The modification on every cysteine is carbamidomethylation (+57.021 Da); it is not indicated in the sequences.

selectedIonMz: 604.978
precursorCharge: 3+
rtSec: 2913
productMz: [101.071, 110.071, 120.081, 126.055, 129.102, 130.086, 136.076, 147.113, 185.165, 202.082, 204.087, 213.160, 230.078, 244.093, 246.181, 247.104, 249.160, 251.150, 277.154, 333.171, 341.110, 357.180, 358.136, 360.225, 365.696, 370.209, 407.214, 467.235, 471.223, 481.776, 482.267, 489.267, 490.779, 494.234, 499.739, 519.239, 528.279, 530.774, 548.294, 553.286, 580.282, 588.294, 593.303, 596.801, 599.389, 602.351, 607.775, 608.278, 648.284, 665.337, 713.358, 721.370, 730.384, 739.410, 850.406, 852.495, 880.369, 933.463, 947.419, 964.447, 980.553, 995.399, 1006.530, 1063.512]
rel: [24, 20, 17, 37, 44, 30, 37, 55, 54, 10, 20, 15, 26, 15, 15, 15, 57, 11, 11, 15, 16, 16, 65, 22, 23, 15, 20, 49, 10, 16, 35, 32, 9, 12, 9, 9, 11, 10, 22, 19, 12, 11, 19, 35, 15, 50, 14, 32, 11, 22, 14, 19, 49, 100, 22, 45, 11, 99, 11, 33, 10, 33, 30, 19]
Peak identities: y1 +K 147.113, y5 599.389, b4 528.279, b5 +H 665.337, b5++ 333.171, b8++ +FAD 499.739, b10++ +TD 607.775, y1-H2O 129.102, y1-NH3 130.086, imm. H 110.071, imm. F 120.081
Best hit: RLEEHFADTDPNKLK (fairly high, 90%)
Modifications: none
Molecular formula: C79H125N23O26
Calculated monoisotopic mass: 1811.9166 Da
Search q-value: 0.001
From protein: NADH dehydrogenase [ubiquinone] 1 beta subcomplex subunit 11, mitochondrial (DPMN_017305, A0A9D4S814)
Residues: 58-72
Looks chimeric with: NDQLHLENVK, charge 2, m/z 605.31; its peaks: b2 230.078, y2 246.181, b3 358.136, y3 360.225, b4 471.223, y4 489.267, y5 602.351, b5 608.278, y6 739.410, b7 850.406, y7 852.495, b8 964.447, y8 980.553, b9 1063.512

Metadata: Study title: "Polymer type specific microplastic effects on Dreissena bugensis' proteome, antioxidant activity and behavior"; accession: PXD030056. The sample material stems from Dreissena rostriformis bugensis. Conditions of this sample: material: digestive gland. The protein sample was treated with trypsin for digestion. Acquired on Q Exactive HF-X.